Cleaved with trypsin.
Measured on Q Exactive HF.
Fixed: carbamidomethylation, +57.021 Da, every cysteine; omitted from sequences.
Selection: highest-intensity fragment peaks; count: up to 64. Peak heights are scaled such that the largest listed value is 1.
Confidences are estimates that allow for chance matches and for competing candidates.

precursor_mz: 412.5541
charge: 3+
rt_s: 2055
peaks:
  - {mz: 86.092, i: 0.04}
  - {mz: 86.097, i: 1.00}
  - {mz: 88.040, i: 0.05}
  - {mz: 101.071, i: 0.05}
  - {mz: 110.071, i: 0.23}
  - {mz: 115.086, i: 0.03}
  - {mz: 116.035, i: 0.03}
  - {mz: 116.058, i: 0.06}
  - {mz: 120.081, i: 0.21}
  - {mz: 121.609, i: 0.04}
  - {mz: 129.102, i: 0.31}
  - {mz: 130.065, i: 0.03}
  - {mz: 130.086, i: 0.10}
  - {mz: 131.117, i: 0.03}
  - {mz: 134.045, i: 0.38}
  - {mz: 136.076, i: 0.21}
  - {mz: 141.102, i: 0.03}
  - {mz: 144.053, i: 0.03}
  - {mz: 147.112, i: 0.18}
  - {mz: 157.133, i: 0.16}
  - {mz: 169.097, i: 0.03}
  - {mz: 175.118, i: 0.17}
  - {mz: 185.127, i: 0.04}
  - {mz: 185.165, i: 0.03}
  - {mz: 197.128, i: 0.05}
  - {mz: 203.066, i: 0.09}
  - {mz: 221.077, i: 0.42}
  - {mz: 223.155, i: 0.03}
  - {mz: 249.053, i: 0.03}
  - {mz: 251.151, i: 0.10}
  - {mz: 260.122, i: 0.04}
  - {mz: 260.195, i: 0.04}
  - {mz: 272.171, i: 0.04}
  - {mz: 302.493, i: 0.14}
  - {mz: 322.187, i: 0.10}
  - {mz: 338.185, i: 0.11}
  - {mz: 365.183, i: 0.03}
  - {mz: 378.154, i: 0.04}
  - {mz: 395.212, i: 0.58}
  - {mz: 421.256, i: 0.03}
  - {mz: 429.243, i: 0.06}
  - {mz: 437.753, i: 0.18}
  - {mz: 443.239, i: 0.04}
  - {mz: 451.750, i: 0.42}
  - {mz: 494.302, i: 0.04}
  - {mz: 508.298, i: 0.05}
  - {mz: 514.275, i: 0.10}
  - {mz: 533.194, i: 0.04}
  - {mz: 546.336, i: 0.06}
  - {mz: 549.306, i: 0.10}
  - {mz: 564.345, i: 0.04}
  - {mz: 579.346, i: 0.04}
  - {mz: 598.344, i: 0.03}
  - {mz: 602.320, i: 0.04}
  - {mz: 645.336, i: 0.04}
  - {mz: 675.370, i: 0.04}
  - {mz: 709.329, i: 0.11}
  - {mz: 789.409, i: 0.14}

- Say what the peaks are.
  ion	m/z
y(1) +D	134.045
y(2) +S	221.077
b(6)	675.370
b(6)^2	338.185
b(7) +N	789.409
b(7)^2	395.212
b(8)^2 +L	451.750
b(9)^2 +L	508.298
y(1)-18	116.035
y(2)-18	203.066
b(8)-17^2	443.239
PV internal	197.128
immonium L/I	86.097
immonium D	88.040
immonium Q	101.071
immonium H	110.071

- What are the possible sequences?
  HRQGPVNLLSD
Estimated probability: 98%

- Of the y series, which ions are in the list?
  y1 and y2.